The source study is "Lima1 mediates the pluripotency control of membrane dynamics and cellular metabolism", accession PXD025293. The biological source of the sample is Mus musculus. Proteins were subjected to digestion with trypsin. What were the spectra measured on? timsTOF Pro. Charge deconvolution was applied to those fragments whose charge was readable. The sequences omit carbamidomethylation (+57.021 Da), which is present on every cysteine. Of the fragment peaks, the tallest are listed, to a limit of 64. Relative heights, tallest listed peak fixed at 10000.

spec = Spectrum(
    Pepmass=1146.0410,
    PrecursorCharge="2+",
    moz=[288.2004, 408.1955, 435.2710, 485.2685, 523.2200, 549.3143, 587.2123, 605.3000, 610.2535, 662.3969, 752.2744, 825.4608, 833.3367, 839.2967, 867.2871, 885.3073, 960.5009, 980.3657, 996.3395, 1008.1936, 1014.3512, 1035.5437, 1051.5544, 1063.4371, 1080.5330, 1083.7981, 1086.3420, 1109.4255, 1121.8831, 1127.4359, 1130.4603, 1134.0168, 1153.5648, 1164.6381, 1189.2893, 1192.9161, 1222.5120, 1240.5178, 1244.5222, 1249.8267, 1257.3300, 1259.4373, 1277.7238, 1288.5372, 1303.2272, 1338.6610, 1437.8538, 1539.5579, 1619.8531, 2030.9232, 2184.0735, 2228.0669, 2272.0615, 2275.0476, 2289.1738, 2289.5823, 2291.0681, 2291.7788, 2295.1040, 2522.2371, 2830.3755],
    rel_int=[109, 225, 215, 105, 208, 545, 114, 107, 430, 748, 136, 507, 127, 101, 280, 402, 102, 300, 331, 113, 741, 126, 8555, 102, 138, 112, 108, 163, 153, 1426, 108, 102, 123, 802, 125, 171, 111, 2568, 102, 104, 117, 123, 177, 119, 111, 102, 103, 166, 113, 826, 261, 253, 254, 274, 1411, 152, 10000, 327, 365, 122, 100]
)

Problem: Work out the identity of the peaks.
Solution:
| m/z | ion |
|---|---|
| 288.2004 | y2 +IR |
| 435.2710 | y3 +F |
| 549.3143 | y4 +N |
| 662.3969 | y5 +L |
| 825.4608 | y6 +Y |
| 1051.5544 | y8 +PE |
| 1164.6381 | y9 +I |
| 1277.7238 | y10 +L |
| 2030.9232 | y16 |
| 408.1955 | b3 +FIM(+15.99) |
| 523.2200 | b4 +D |
| 610.2535 | b5 +S |
| 885.3073 | b7 +CD |
| 1014.3512 | b8 +E |
| 1127.4359 | b9 +L |
| 1240.5178 | b10 +I |
| 752.2744 | b6-H2O |
| 996.3395 | b8-H2O |
| 1063.4371 | b9-CH4SO |
| 1109.4255 | b9-H2O |
| 1222.5120 | b10-H2O |
| 2291.0681 | precursor |

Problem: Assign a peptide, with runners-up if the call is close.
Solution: FIM(+15.99)DSCDELIPEYLNFIR (0.99)

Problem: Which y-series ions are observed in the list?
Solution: y2, y3, y4, y5, y6, y8, y9, y10 and y16.

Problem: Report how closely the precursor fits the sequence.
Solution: From the calculated m/z, 1146.0398, an error of +1.1 ppm follows.

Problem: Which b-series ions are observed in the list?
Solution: b3, b4, b5, b7, b8, b9 and b10.